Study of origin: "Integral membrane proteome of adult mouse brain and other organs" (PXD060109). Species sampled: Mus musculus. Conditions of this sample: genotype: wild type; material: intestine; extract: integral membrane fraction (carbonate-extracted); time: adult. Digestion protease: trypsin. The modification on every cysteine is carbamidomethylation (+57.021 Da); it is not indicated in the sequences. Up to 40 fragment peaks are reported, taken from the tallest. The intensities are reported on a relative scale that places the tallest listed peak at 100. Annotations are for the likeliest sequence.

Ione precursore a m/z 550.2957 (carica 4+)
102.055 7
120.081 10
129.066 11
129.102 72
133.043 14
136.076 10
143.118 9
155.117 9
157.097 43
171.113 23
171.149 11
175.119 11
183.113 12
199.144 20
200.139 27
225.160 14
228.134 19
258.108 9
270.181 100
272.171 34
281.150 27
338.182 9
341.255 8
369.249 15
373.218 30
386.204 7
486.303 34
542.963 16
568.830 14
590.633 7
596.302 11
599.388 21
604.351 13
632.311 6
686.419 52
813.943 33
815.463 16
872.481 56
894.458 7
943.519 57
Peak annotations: [(175.119, "y1"), (272.171, "y2"), (568.830, "y10^2"), (604.351, "y11^2"), (813.943, "y15^2"), (542.963, "y15^3"), (596.302, "y16^3"), (228.134, "b2"), (200.139, "a2"), (102.055, "imm(E)"), (133.043, "imm(C(cam))")]
Proposed sequence: NLALCPANHAPLREQGAIPR
Conf.: strong, 90%
PTMs: only the fixed ones | Molecular formula: C94H156N32O27S | Bonds covered: 7 of 19 | From protein: Catenin beta-1 (Ctnnb1, Q02248) | Organism: Mus musculus | Neutral mass: 2197.154 Da | Residues whose order the peaks leave open: N1-L2, A3-L4, P6-H9, P11-I18
Likely also present: GVAGESLLTPR (2+, m/z 550.31): b2 157.097, y3 373.218, y4 486.303, y5 599.388, y6 686.419, y7 815.463, y8 872.481, y9 943.519